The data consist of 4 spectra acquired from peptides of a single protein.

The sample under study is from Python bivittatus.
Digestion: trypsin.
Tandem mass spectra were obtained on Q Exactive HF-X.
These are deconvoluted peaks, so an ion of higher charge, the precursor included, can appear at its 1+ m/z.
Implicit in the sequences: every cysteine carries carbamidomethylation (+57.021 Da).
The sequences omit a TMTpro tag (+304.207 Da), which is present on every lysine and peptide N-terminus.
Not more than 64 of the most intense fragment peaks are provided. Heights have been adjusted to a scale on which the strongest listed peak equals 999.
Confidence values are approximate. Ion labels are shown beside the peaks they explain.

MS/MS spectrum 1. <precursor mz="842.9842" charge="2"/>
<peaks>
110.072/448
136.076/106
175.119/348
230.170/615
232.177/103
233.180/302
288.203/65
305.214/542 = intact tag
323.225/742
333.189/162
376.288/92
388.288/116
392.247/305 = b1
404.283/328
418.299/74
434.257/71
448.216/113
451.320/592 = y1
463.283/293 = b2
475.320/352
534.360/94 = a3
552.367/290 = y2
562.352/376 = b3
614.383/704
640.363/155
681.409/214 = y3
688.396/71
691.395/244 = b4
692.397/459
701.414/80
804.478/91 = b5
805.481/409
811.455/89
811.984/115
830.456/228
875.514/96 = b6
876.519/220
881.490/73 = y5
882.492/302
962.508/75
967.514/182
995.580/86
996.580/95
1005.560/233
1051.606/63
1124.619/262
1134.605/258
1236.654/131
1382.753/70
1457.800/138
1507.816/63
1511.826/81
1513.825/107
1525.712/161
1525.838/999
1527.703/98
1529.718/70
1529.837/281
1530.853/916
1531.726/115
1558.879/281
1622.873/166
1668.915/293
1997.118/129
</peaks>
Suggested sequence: SAVEIAEETK (confident)

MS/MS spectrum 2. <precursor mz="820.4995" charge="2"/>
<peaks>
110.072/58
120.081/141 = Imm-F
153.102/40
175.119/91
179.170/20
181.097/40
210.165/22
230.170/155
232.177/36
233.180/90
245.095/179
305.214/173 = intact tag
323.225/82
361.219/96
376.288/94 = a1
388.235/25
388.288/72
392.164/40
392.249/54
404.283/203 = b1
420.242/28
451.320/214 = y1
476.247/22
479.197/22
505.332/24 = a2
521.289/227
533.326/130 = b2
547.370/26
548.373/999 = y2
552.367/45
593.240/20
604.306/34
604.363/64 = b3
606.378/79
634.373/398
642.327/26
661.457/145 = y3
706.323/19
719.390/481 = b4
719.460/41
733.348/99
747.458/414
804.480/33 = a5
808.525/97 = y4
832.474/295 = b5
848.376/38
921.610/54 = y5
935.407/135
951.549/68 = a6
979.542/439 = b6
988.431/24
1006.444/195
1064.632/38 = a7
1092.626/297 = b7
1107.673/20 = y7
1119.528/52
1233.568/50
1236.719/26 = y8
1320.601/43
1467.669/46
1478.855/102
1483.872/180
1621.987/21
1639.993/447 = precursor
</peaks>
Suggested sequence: VEADIFLPK (confident)

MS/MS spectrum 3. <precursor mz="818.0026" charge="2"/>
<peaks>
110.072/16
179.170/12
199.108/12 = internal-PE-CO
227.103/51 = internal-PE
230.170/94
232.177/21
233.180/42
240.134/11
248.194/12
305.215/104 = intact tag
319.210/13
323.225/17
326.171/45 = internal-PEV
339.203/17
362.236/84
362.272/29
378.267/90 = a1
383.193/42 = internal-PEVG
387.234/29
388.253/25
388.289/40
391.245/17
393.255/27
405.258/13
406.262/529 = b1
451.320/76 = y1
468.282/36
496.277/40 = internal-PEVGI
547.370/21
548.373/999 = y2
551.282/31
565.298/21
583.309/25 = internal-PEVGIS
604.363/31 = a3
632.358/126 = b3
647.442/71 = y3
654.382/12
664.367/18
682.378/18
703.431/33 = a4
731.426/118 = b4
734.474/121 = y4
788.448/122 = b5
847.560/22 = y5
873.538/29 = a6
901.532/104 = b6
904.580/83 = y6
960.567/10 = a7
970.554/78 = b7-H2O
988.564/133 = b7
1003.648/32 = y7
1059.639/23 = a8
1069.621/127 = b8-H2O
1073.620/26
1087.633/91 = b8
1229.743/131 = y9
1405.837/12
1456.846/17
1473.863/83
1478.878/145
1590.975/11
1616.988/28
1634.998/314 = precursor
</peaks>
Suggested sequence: TPEVGISVPK (confident)

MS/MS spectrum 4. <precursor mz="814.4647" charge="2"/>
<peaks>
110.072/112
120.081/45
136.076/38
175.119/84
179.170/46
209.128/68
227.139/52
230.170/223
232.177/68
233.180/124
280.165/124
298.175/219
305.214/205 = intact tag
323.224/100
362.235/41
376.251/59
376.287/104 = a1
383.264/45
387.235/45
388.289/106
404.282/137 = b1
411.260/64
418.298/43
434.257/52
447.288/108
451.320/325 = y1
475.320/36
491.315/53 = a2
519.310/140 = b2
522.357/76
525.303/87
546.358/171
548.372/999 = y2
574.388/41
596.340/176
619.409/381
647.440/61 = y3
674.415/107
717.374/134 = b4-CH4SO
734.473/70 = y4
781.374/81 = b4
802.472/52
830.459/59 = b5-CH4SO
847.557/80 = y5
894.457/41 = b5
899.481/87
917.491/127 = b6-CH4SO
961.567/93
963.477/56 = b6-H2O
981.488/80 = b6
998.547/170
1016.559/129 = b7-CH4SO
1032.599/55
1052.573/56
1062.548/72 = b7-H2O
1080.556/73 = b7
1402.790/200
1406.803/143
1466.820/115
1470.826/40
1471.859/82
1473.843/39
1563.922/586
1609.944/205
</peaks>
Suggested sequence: VDM(ox)DLSVPK (confident)

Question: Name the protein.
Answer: Protein AHNAK2 isoform X1 (AHNAK2, A0A9F5IB33).